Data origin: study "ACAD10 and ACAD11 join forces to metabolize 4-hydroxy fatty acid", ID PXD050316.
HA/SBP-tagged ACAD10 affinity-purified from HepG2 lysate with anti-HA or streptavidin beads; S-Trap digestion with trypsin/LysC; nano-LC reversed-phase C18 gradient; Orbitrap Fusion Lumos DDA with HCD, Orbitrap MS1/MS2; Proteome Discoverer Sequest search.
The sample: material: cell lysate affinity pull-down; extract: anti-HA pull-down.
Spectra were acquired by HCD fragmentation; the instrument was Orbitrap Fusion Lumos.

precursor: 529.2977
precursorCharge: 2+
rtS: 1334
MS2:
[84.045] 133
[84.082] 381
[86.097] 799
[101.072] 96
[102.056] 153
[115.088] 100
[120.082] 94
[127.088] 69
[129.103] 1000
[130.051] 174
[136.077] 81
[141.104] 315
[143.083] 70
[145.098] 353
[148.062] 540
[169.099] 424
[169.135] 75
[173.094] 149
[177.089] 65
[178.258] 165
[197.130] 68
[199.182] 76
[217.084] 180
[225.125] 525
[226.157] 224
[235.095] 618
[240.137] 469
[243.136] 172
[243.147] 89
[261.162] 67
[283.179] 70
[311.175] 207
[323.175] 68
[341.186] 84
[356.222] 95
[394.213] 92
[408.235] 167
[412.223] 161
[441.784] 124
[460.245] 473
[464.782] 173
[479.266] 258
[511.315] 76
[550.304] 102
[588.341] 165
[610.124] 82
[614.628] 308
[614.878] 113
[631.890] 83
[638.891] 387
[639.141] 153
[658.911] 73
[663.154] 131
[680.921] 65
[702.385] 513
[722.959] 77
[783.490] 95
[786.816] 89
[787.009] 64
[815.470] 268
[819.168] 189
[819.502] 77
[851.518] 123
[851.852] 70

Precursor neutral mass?
By the relation M = (m/z − 1.00728) × 2, M is 1056.581 Da.

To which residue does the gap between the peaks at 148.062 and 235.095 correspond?
Taking the difference yields 87.033, in agreement with serine (S), residue mass 87.032.

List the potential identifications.
(+42.01)-SLLNKPKSE, probability 99%

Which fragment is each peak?
y1+ 148.062, y2+ 235.095, y4+ 460.245, y5+ 588.341, y6+ 702.385, y7+ 815.470, y7++ 408.235, y8++ 464.782, b1+ 130.051, b2+ 243.136, b3+ 356.222, y2-H2O+ 217.084, b2-H2O+ 225.125, a1+ 102.056, imm E-H2O 84.045, imm K-NH3 84.082, imm L/I 86.097

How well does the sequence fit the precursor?
The error is -0.6 ppm, given a calculated m/z of 529.2980.

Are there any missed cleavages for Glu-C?
None present.

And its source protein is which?
Small nuclear ribonucleoprotein Sm D2 (SNRPD2, P62316), residues 2 to 10.

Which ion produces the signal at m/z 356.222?
That peak, m/z 356.222, is b3+: the first 3 residues (SLL), charge 1+.